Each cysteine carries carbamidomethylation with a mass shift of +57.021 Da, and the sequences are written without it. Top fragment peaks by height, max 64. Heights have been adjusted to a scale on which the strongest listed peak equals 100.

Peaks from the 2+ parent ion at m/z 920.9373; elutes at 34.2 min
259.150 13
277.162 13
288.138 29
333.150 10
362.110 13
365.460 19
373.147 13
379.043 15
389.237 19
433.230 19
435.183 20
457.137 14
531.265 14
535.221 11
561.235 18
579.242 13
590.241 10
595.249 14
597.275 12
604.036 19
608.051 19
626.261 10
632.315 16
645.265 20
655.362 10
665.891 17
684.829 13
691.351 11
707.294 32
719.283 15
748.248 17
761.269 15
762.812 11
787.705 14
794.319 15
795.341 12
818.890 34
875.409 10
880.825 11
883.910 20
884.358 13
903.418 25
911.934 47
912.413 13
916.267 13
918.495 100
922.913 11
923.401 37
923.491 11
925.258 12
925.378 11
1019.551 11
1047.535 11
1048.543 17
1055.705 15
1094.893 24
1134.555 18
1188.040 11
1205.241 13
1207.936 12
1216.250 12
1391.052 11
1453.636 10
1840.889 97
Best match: GFTEGSQSEPGEFVIEK
How sure: high, 90%
Mods: none
Molecular formula: C81H121N19O30
Mass error: +4.0 ppm
Intensity explained: 33%
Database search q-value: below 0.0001
Protein match: ferredoxin--NADP(+) reductase (fpr, Q57F28)
Species: Brucella abortus
Fragment matches: b3-H2O at 288.138; y3 at 389.237; b4 at 435.183; b6-H2O at 561.235; b6 at 579.242; b7 at 707.294; b8 at 794.319; y15++ at 818.890; y16-NH3++ at 883.910; parent-H2O++ at 911.934; parent-NH3++ at 912.413; y8 at 918.495; y9 at 1047.535; y10 at 1134.555

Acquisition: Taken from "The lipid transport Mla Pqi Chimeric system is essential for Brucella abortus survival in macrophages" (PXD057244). This sample is of Brucella abortus origin. Sample conditions: material: cell lysate; extract: Strep-tag affinity pull-down of MpcA (MagStrep XT beads). The protease used was trypsin. The mass spectrometer used for acquisition was timsTOF Pro.